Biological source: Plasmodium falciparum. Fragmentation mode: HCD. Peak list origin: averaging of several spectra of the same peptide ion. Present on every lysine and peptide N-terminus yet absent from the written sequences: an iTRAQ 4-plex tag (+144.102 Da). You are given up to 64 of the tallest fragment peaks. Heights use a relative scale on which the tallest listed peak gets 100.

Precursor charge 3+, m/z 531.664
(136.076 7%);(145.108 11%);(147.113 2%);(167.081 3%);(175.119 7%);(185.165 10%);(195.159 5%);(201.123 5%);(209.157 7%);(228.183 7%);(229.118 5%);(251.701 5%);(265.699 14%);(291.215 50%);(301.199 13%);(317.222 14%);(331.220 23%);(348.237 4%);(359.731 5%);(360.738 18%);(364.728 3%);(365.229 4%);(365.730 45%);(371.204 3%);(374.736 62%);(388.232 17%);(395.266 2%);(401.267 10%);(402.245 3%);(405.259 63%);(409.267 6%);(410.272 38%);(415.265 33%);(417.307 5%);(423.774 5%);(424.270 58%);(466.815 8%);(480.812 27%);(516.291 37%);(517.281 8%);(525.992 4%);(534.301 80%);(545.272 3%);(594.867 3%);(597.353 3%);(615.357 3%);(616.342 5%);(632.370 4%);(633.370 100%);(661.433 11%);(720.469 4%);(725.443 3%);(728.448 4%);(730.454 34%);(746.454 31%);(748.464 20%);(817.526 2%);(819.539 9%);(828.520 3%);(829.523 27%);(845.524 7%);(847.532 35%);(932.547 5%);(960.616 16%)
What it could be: {"KLMSVIVENK": 0.99}
Modified residues: only the fixed ones; Theoretical neutral mass: 1591.9697 Da; Matched intensity: 81%
Peak annotations: 145.108: cleaved tag; 201.123: int(VE-CO); 209.157: b1^2; 229.118: int(VE); 265.699: b2^2; 291.215: y1; 331.220: b3^2; 364.728: y5-H2O^2; 365.730: b4-H2O^2; 374.736: b4^2; 388.232: y2-NH3; 405.259: y2; 415.265: b5-H2O^2; 417.307: b1; 424.270: b5^2; 480.812: b6^2; 516.291: y3-H2O; 525.992: precursor-NH3^3; 534.301: y3; 594.867: b8^2; 615.357: y4-H2O; 616.342: y4-NH3; 633.370: y4; 661.433: b3; 720.469: a4; 728.448: y5-H2O; 730.454: b4-H2O; 746.454: y5; 748.464: b4; 819.539: a5; 829.523: b5-H2O; 845.524: y6; 847.532: b5; 932.547: y7; 960.616: b6